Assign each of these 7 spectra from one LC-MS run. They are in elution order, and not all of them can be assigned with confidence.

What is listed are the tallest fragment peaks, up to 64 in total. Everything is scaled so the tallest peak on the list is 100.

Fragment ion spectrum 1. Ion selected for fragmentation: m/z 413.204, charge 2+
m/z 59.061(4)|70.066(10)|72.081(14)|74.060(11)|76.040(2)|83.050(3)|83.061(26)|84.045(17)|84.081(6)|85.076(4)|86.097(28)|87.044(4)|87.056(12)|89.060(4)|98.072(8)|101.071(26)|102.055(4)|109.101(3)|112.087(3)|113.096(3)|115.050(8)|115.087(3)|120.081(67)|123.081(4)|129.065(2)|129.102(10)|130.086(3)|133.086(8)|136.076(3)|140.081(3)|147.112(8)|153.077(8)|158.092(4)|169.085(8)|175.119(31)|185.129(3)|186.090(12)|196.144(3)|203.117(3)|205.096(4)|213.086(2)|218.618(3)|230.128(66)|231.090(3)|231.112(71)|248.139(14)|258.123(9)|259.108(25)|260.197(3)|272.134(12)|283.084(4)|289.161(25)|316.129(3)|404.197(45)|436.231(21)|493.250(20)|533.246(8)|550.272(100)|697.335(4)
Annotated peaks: 84.045: Imm-Q-NH3, 87.056: Imm-N, 101.071: a1, 112.087: Imm-R-NH3, 115.050: int. GG, 120.081: Imm-F, 158.092: y1-NH3, 175.119: y1, 205.096: int. FG, 248.139: a2, 258.123: b2-H2O, 259.108: b2-NH3, 272.134: y2-NH3, 289.161: y2, 316.129: b3-NH3, 404.197: p-H2O 2+, 436.231: y3, 493.250: y4, 533.246: y5-NH3, 550.272: y5, 697.335: y6
Sequence: QFGGFNR
Estimated confidence: confident
Alternative assignments: -
Calculated monoisotopic mass: 824.3929 Da

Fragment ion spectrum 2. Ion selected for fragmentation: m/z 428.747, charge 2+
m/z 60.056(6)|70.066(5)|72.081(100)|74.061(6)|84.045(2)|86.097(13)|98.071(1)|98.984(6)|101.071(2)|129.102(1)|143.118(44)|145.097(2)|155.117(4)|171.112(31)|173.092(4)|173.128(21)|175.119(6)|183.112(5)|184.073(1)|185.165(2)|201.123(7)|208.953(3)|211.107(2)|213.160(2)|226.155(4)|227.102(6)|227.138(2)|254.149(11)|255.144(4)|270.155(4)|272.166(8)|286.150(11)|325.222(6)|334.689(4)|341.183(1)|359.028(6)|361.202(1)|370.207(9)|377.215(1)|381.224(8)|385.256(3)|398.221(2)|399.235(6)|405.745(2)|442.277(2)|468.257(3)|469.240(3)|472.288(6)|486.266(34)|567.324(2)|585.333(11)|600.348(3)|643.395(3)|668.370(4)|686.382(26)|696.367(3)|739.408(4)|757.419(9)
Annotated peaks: nothing assigned
Sequence: no peptide assigned

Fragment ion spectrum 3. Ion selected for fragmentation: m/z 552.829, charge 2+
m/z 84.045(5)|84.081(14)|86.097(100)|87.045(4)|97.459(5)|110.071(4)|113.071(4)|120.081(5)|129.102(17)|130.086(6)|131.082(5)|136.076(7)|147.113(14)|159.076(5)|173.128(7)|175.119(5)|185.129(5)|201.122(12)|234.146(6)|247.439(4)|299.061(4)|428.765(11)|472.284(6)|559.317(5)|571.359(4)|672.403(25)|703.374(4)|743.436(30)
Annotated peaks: nothing assigned
Sequence: unknown

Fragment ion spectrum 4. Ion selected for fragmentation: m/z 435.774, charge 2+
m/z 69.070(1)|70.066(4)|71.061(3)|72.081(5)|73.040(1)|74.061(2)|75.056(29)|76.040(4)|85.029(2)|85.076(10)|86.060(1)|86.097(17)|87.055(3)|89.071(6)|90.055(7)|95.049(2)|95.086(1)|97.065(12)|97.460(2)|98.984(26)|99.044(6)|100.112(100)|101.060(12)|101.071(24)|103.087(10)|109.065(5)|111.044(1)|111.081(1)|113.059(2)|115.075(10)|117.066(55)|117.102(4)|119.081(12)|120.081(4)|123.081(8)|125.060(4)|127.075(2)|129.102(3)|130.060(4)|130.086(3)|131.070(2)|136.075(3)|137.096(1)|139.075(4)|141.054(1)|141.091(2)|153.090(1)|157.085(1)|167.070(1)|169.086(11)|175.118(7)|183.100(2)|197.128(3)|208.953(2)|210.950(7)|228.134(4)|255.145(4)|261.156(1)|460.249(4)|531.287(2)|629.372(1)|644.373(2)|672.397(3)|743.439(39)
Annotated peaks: nothing assigned
Sequence: no peptide assigned

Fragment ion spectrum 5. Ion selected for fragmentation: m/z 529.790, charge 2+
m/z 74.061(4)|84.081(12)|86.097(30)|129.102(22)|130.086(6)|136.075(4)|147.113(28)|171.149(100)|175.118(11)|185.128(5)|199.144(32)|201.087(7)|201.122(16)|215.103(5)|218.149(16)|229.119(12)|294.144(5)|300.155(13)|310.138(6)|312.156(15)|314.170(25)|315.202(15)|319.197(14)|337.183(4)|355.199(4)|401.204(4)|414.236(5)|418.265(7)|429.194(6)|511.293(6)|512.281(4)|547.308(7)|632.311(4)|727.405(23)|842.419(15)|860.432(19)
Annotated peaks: nothing assigned
Sequence: not identified

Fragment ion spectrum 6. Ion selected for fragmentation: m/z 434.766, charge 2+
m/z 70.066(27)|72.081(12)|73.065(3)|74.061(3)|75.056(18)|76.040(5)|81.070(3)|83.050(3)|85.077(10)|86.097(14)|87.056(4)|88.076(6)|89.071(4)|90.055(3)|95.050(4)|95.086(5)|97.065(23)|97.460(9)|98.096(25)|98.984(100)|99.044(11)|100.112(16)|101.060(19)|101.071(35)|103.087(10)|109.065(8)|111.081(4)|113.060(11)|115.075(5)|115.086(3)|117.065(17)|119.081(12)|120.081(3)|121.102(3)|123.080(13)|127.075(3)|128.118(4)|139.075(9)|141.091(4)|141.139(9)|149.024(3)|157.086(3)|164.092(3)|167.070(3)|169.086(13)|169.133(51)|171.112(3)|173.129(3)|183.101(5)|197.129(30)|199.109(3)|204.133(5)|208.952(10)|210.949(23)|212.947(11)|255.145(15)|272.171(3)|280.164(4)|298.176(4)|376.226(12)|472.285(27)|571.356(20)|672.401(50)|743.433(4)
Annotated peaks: nothing assigned
Sequence: unknown

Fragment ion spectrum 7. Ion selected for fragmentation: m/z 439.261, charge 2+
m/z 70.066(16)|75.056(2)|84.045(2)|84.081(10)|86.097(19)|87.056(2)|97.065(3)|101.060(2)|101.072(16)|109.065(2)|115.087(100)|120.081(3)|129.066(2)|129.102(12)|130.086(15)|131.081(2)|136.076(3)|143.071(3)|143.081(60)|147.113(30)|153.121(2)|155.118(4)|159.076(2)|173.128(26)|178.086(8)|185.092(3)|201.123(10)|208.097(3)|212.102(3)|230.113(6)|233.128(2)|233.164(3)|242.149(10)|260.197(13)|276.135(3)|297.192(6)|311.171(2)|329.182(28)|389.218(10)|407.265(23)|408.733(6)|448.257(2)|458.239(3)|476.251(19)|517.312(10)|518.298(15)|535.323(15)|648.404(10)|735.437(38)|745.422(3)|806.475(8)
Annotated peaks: 84.045: Imm-Q-NH3, 84.081: Imm-K-NH3, 86.097: Imm-L/I, 101.072: Imm-Q, 115.087: a2, 120.081: Imm-F, 129.102: y1-H2O, 130.086: y1-NH3, 131.081: int. AS-CO, 143.081: b2, 147.113: y1, 159.076: int. AS, 173.128: int. SL-CO, 201.123: int. SL, 212.102: b3-H2O, 230.113: b3, 276.135: int. FQ, 389.218: int. LFQ, 517.312: y4-H2O, 518.298: y4-NH3, 535.323: y4, 648.404: y5, 735.437: y6, 806.475: y7
Sequence: AASLLFQK
Estimated confidence: tentative
Alternative assignments: AALSLFQK - doubtful
The order of two neighbouring residues is in doubt.

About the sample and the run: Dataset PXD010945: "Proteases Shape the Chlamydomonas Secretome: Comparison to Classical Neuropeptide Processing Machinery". The sample analysed here came from Chlamydomonas reinhardtii. The sample: material: soluble secretome of mating gametes; extract: SDS-PAGE gel slice, tryptic digest. For digestion, trypsin was used. What were the spectra measured on? Orbitrap Fusion.